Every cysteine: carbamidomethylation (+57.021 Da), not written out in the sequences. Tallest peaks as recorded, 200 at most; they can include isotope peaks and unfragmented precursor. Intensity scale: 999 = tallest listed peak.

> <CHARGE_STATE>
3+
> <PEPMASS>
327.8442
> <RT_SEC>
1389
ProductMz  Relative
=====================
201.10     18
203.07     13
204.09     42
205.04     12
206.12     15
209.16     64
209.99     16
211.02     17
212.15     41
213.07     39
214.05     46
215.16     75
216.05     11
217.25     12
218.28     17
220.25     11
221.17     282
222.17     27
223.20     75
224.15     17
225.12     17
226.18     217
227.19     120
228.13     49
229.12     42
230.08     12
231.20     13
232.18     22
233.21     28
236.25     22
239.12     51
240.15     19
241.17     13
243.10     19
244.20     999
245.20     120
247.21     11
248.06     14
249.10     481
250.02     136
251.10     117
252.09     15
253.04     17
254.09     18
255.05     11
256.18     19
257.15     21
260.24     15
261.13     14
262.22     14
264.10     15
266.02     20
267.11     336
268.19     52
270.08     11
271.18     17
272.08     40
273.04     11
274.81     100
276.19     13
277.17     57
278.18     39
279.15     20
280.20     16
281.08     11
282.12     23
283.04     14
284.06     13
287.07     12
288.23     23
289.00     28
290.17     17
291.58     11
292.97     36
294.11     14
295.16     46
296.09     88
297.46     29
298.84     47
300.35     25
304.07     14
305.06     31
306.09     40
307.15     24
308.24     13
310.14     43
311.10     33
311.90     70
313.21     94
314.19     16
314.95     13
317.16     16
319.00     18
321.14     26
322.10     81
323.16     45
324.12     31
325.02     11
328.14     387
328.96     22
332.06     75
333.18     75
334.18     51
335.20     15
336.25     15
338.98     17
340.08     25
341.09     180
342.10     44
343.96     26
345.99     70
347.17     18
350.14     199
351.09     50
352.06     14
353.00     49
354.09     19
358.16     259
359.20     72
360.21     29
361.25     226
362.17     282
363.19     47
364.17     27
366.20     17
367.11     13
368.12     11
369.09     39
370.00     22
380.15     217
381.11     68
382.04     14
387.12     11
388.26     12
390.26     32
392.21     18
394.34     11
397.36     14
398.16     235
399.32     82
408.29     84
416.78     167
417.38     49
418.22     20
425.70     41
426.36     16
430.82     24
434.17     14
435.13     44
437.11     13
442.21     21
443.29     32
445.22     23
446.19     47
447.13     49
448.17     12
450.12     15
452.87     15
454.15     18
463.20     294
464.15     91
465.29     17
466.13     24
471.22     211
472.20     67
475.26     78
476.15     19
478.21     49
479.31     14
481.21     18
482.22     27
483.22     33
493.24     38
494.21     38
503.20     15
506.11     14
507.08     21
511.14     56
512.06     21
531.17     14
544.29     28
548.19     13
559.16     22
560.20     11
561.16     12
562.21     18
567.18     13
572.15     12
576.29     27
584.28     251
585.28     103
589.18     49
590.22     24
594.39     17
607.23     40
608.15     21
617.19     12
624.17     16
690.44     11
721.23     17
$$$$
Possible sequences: {"MEHLLNPK": "99%"}
Chemical formula: C43H72N12O12S | Theoretical neutral mass: 980.5113 Da | Precursor error: -0.6 ppm | Explained intensity: 24% | Bonds covered: 4 of 7 | Order taken from the database: M1-H3, P7-K8
Fragment matches: y2+ = 244.20 | parent-H2O+++ = 322.10 | y3+ = 358.16 | y3+ isotope = 359.20 | b3-H2O+ = 380.15 | b3-H2O+ isotope = 381.11 | b3+ = 398.16 | b3+ isotope = 399.32 | y4+ = 471.22 | y4+ isotope = 472.20 | y5+ = 584.28 | y5+ isotope = 585.28

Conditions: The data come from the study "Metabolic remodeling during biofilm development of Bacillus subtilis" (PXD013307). Sample organism: Bacillus subtilis subsp. subtilis NCIB 3610 = ATCC 6051 = DSM 10. Conditions of this sample: strain: NCIB 3610; material: pellicle biofilm cells; time: 32 h. The proteins underwent trypsin digestion. The fragmentation method was HCD. Fragment tolerance: 0.5 m/z.